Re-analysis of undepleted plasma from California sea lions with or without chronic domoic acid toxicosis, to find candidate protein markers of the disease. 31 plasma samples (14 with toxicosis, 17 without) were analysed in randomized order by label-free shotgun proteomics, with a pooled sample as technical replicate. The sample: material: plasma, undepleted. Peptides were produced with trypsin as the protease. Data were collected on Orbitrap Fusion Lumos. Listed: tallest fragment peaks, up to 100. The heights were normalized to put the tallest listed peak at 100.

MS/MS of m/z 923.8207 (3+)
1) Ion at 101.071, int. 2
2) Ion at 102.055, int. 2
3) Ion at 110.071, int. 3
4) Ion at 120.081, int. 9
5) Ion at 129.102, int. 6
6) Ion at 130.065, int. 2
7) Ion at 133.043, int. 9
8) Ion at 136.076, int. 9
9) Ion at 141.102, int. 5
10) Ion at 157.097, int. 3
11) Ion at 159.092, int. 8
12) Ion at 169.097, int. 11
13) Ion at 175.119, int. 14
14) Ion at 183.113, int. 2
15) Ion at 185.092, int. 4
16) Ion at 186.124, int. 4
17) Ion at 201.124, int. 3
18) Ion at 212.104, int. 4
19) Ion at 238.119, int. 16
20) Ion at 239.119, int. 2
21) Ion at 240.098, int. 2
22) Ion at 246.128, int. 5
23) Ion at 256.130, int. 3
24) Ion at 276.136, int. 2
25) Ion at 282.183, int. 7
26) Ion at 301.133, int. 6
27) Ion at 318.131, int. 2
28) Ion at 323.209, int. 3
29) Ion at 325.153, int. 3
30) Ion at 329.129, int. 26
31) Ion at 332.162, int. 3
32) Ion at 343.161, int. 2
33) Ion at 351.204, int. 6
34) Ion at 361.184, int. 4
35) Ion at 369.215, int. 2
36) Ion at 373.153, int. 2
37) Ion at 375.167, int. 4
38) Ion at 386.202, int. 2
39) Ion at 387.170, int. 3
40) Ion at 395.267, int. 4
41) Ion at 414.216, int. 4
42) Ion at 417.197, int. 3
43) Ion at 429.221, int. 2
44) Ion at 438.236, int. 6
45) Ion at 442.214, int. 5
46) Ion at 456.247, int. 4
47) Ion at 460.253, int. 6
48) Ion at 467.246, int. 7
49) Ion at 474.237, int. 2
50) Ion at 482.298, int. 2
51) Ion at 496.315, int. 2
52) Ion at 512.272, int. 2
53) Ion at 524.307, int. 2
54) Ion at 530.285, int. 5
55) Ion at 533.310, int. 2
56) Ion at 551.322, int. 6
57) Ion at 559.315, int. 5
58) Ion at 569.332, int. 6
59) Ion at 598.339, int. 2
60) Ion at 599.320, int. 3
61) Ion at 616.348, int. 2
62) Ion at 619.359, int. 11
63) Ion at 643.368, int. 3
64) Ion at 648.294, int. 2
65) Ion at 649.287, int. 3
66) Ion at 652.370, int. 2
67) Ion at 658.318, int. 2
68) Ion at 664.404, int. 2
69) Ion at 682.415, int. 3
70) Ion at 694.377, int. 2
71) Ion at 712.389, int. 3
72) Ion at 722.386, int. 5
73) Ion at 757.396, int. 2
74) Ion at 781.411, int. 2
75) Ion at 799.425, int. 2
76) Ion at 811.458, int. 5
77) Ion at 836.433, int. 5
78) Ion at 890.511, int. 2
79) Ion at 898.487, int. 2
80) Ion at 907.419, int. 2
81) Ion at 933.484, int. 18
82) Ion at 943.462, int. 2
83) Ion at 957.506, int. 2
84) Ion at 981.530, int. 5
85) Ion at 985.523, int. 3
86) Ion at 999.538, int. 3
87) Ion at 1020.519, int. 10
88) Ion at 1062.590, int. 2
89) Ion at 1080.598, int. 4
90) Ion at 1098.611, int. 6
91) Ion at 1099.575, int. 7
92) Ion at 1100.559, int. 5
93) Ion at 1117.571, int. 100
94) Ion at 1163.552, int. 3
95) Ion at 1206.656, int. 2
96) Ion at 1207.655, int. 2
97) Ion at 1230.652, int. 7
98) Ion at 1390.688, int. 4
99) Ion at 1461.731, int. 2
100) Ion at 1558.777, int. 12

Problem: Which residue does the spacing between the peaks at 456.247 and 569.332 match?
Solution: The residue matching the gap of 113.085 is leucine or isoleucine (L/I), residue mass 113.084.

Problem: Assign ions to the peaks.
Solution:
imm. E: 102.055
imm. C(cam): 133.043
imm. Y: 136.076
int PA-CO: 141.102
int SP-CO: 157.097
int PA: 169.097
y1: 175.119
b2-H2O: 183.113
int SP: 185.092
b2: 201.124
int PN: 212.104
int SPA-H2O: 238.119
int SPA: 256.130
int PAI: 282.183
int TSE: 318.131
int PAC(+57.02): 329.129
int SSPA: 343.161
y3: 361.184
int SPAI: 369.215
int PNY: 375.167
int PAII: 395.267
int TSEV: 417.197
b5-H2O: 438.236
int IPAC(+57.02): 442.214
b5: 456.247
y4: 460.253
y8²⁺: 467.246
int PNYV: 474.237
int PAIIT: 496.315
b6-H2O: 551.322
b6: 569.332
int PSPNYV: 658.318
b7-H2O: 664.404
b7: 682.415
y6: 722.386
y7: 836.433
y8: 933.484
b10-H2O: 981.530
b10: 999.538
y9: 1020.519
b11-H2O: 1080.598
b11: 1098.611
y10: 1117.571
y11: 1230.652
y12: 1390.688
y13: 1461.731
y14: 1558.777

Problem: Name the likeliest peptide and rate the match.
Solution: LSSPAIITSEVIPAC(+57.02)LPSPNYVVADR
Confidence: very strong, 99%

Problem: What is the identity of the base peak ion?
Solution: The m/z 1117.571 peak is y10, meaning the last 10 residues (PSPNYVVADR), charge 1+.